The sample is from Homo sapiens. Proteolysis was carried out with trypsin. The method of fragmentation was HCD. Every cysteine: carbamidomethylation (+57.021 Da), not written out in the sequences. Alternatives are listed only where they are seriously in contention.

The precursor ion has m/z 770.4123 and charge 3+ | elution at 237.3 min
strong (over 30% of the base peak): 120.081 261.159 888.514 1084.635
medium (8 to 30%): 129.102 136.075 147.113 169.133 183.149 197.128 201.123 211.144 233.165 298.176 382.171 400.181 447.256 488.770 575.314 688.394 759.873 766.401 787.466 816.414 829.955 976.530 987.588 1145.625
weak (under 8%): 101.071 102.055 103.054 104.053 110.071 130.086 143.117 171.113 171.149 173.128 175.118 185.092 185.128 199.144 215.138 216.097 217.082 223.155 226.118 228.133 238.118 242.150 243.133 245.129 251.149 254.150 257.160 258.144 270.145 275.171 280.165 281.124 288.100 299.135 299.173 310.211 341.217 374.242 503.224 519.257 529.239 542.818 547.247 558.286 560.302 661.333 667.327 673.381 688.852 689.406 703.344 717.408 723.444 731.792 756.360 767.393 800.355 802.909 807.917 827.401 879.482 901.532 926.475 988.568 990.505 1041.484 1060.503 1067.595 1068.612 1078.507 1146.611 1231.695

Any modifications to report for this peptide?
No modifications to list.

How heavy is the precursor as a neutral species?
(m/z − 1.00728) × 3 = 2308.215 Da.

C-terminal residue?
The residue is lysine (K).

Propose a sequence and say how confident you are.
LFLSSMPSNTFPVTVLQNSVK [very high, 99%]

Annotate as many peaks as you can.
- 101.071: immonium Q
- 104.053: immonium M
- 120.081: immonium F
- 129.102: y1-H2O
- 130.086: y1-NH3
- 147.113: y1
- 169.133: internal PV-CO
- 173.128: internal LS-CO
- 185.092: internal PS
- 197.128: internal PV
- 201.123: internal LS
- 216.097: internal NT
- 233.165: a2
- 242.150: internal LQ
- 245.129: internal FP
- 261.159: b2
- 280.165: internal PVT-H2O
- 281.124: internal PSN-H2O
- 298.176: internal PVT
- 299.135: internal PSN
- 341.217: internal VLQ
- 374.242: b3
- 400.181: internal PSNT
- 447.256: y4
- 542.818: y10²⁺
- 547.247: internal PSNTF
- 558.286: y5-NH3
- 575.314: y5
- 661.333: b6-H2O
- 688.394: y6
- 787.466: y7
- 888.514: y8
- 987.588: y9
- 1060.503: b10-H2O
- 1084.635: y10
- 1231.695: y11